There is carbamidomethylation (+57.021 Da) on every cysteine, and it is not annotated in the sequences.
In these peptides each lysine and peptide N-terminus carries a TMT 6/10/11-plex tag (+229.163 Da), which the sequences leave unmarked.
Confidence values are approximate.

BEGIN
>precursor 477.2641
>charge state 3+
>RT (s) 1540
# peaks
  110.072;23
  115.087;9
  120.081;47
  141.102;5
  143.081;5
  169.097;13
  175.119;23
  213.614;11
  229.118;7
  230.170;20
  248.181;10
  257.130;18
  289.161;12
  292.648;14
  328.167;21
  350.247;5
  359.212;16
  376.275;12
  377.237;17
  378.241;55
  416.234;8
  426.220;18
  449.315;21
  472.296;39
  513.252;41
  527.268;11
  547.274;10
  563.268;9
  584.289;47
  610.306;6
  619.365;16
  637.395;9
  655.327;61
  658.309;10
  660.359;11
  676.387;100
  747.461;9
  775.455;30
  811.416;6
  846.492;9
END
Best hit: ELFGVAASHNR
Estimated confidence: almost certain, 99%
Lower-ranked matches: -
Theoretical neutral mass: 1428.7677 Da
Mass error: +2.0 ppm
Intensity explained: 73%
Backbone bonds with an ion: 10 of 10
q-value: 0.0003
Precursor neutral mass: 1428.770 Da
Residues the ladder does not order: none
Identified fragments: b4 = 676.387, y6 = 655.327, y5 = 584.289, immonium F = 120.081, y4 = 513.252, b2 = 472.296, b5 = 775.455, immonium H = 110.072, y1 = 175.119, y6^2 = 328.167, cleaved tag = 230.170, y4^2 = 257.130, y3 = 426.220, b1 = 359.212, b3 = 619.365, y5^2 = 292.648, y2 = 289.161, y3^2 = 213.614, int. AA-CO = 115.087, b6 = 846.492, a5 = 747.461, y8 = 811.416, int. AA = 143.081

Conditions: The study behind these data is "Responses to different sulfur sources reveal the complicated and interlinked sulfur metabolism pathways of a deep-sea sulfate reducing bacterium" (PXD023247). The sample material stems from Oceanidesulfovibrio marinus. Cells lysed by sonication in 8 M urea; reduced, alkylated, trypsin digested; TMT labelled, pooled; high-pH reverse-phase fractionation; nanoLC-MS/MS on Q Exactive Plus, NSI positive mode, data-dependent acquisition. Sample details: run type: fraction series; strain: CS1; material: cells. The protease here was trypsin. The instrument in this experiment was Q Exactive Plus; ions were fragmented by HCD.